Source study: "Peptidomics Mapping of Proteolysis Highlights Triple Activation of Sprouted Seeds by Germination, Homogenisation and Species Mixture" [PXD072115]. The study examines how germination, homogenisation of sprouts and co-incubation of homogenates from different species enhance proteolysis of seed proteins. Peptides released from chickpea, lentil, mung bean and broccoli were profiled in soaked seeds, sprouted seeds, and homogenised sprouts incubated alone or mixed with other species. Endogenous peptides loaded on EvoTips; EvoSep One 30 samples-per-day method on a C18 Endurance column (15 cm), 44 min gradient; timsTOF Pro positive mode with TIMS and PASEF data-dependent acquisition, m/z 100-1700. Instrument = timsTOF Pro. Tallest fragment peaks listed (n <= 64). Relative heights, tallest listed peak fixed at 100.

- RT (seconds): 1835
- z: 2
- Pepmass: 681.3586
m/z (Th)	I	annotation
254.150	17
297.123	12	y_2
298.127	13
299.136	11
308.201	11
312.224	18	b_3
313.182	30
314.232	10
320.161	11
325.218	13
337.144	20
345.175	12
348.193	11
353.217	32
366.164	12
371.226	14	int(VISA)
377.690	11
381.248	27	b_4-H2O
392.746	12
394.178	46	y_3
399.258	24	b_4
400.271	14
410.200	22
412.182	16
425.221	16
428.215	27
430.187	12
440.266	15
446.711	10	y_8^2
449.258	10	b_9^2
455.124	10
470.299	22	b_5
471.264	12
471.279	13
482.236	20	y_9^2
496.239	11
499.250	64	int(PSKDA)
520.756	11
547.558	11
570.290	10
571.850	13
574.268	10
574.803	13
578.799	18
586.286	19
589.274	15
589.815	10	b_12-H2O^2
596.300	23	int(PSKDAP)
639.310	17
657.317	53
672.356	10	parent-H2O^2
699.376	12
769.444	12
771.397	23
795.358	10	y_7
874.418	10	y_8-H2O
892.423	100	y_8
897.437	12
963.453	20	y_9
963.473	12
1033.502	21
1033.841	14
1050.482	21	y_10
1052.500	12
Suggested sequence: VVISAPSKDAPMF
Probability: 0.99
Mods: none; Formula: C62H100N14O18S; Explained intensity: 40%; Bonds covered: 7 of 12; Observed mass: 1360.703 Da; Cleavage: one end was not made by the enzyme; Order not fixed by the main ion series: V1-I3, S7-D9, M12-F13